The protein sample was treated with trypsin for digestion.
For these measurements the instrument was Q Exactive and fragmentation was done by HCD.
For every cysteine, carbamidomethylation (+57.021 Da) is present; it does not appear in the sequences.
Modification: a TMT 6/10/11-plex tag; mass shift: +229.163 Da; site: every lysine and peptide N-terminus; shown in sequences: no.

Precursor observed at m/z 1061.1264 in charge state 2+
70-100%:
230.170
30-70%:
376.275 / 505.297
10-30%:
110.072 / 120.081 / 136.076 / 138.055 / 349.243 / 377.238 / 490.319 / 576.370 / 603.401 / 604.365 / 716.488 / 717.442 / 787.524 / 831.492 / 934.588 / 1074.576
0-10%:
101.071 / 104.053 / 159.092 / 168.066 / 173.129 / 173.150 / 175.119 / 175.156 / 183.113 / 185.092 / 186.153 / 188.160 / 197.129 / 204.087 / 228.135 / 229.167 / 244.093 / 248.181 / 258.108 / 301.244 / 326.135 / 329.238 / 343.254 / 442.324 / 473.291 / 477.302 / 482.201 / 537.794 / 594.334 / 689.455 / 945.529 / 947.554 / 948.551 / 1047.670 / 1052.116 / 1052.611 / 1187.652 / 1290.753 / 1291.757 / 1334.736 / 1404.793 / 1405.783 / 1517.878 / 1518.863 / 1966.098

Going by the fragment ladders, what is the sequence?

Taking the precursor at m/z 1061.1264 with its charge of 2+, we get a neutral mass of 2120.238 Da.

y series (read from the C-terminus; start 19.018, water plus a proton):
y1 376.275: +357.257 = K(+229.16)
y2 490.319: +114.044 = N
y3 603.401: +113.082 = L/I
y4 716.488: +113.087 = L/I
y5 787.524: +71.036 = A
y6 934.588: +147.064 = F
y7 1047.670: +113.082 = L/I
y9 1290.753: +243.083 = a gap, perhaps D + Q, or E + N, or G + W
y10 1404.793: +114.040 = N
y11 1517.878: +113.085 = L/I
Between the last y ion and the whole peptide (MH+): 603.37 = an unread stretch

b series from the N-terminal end, starting value H+ (1.007):
b1 377.238: +376.231 = F with the terminal +229.16
b2 505.297: +128.059 = Q
b3 604.365: +99.068 = V
b4 717.442: +113.077 = L/I
b5 831.492: +114.050 = N
b6 945.529: +114.037 = N
b7 1074.576: +129.047 = E
b8 1187.652: +113.076 = L/I
b9 1334.736: +147.084 = F
b10 1405.783: +71.047 = A
b11 1518.863: +113.080 = L/I
Difference between MH+ less water and the last b ion: 584.37 = an unread stretch

The sequence assigned to this spectrum is FQVLNNEIFAILNK, and its computed mass is 2120.240 Da. Note that the steps do not separate L from I.

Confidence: 99%
Fragment matches: cleaved tag (230.170) | b2+ (505.297) | y1+ (376.275) | b3+ (604.365) | b1+ (377.238) | y2+ (490.319) | y3+ (603.401) | imm F (120.081) | b7+ (1074.576) | a3+ (576.370) | b5+ (831.492) | b4+ (717.442) | a1+ (349.243) | y6+ (934.588) | y4+ (716.488) | y5+ (787.524) | prec-NH3++ (1052.611) | b10+ (1405.783) | b8+ (1187.652) | a2+ (477.302) | y11+ (1517.878) | imm Q (101.071) | b9+ (1334.736) | int. QV (228.135) | b6+ (945.529) | b11+ (1518.863) | a4+ (689.455) | y2-NH3+ (473.291) | y7+ (1047.670) | y10+ (1404.793) | y9+ (1290.753) | prec-H2O++ (1052.116) | int. NE (244.093)